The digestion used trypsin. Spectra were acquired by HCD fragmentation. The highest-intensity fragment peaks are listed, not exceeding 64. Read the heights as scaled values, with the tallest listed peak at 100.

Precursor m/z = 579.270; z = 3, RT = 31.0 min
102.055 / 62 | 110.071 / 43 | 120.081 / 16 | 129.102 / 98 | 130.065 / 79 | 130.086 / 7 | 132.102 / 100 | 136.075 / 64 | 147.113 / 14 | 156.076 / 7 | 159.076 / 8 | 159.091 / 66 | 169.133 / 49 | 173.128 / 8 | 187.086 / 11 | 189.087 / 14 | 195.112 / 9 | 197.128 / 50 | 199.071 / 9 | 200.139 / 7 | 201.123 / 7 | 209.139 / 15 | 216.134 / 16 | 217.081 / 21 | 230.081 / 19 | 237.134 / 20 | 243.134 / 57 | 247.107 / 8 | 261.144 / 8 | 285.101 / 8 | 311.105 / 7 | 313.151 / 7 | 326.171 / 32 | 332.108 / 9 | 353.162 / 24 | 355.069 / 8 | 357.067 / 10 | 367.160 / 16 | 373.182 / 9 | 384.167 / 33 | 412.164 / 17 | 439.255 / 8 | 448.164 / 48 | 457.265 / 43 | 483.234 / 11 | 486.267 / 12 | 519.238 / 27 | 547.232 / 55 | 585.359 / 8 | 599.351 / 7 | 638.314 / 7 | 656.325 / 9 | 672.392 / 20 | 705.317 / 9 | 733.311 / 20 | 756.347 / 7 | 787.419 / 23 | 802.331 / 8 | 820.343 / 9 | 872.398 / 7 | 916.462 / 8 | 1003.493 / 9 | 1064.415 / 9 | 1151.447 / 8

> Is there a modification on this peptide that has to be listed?
Yes; oxidation on M2.

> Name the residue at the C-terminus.
Leucine or isoleucine, i.e. L/I.

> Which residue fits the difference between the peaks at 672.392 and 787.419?
For a gap of 115.027, the match is aspartate (D), with residue mass 115.027.

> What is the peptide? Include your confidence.
YM(ox)HVWSEDSKPVEL
Confidence in the match: strong

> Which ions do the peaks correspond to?
132.102 -> y1, 159.091 -> imm(W), 136.075 -> imm(Y), 102.055 -> imm(E), 243.134 -> y2-H2O, 547.232 -> b4, 197.128 -> internal PV, 169.133 -> internal PV-CO, 448.164 -> b3, 110.071 -> imm(H), 457.265 -> y4, 384.167 -> b3-CH4SO, 326.171 -> internal PVE, 519.238 -> a4, 787.419 -> y7, 217.081 -> internal SE, 733.311 -> b5, 672.392 -> y6, 237.134 -> internal HV, 367.160 -> b5 2+, 216.134 -> internal SK, 209.139 -> internal HV-CO, 189.087 -> internal SE-CO, 483.234 -> b4-CH4SO, 820.343 -> b6, 332.108 -> internal SED, 199.071 -> internal SE-H2O, 1003.493 -> y9, 705.317 -> a5, 1064.415 -> b8, 916.462 -> y8, 1151.447 -> b9, 802.331 -> b6-H2O, 247.107 -> b2-CH4SO, 585.359 -> y5, 261.144 -> y2, 285.101 -> internal M(ox)H, 439.255 -> y4-H2O, 311.105 -> b2, 756.347 -> b6-CH4SO

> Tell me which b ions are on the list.
b2, b3, b4, b5, b6, b8 and b9.

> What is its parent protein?
Alpha-1B-glycoprotein (A1bg, Q19LI2), residues 299 to 312.

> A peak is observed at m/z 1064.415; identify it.
For m/z 1064.415, the assignment is b8: the first 8 residues (YMHVWSED), charge 1+.

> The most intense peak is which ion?
The ion y1 gives the peak at m/z 132.102; it corresponds to the last residue (L), charge 1+.